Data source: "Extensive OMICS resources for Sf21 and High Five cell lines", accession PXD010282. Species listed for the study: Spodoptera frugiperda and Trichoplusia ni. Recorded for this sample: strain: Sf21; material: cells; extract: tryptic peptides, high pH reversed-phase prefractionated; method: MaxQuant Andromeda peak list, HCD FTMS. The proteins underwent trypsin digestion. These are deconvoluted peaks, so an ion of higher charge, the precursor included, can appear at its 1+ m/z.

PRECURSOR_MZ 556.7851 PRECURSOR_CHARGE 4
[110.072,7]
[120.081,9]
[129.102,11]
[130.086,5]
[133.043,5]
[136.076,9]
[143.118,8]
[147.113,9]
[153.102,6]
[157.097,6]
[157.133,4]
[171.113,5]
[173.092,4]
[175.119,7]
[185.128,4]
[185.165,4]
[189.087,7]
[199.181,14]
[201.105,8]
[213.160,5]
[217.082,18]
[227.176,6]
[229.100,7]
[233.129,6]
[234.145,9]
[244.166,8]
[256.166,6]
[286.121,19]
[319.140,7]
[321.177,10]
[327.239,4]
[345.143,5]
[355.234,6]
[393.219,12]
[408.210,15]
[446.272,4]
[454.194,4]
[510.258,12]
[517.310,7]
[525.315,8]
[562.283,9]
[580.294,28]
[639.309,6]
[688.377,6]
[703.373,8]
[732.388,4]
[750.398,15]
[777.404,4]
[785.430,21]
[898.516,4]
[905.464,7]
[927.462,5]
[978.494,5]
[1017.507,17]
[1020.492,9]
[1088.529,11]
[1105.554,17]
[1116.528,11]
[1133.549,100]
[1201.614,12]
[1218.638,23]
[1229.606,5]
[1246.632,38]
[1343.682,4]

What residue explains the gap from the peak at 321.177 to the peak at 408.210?
A difference of 87.033 is observed; it matches serine (S), residue mass 87.032.

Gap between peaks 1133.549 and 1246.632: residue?
The residue matching the gap of 113.083 is leucine or isoleucine (L/I), residue mass 113.084.

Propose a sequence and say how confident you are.
LIEHFHQNNIPMGLATSSSK
How sure: 0.99

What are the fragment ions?
immonium H at 110.072, immonium F at 120.081, y1-18 at 129.102, y1-17 at 130.086, internal GL-28 at 143.118, y1 at 147.113, internal LA-28 at 157.133, internal GL at 171.113, internal AT at 173.092, internal LA at 185.128, internal TS at 189.087, a2 at 199.181, internal PM-28 at 201.105, b2 at 227.176, internal PM at 229.100, y2 at 234.145, internal PMG at 286.121, y3 at 321.177, y4 at 408.210, b8^2+ at 510.258, y6-18 at 562.283, y6 at 580.294, y8-18 at 732.388, y8 at 750.398, b6 at 777.404, b7 at 905.464, y10 at 978.494, a9 at 1105.554, b9-17 at 1116.528, b9 at 1133.549, a10 at 1218.638, b10-17 at 1229.606, b10 at 1246.632, b11 at 1343.682

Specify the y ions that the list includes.
y1, y2, y3, y4, y6, y8 and y10.

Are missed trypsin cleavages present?
Zero missed sites.

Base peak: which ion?
m/z 1133.549 is labelled b9, which refers to the first 9 residues (LIEHFHQNN), charge 1+.

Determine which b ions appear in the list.
b2, b6, b7, b8, b9, b10 and b11.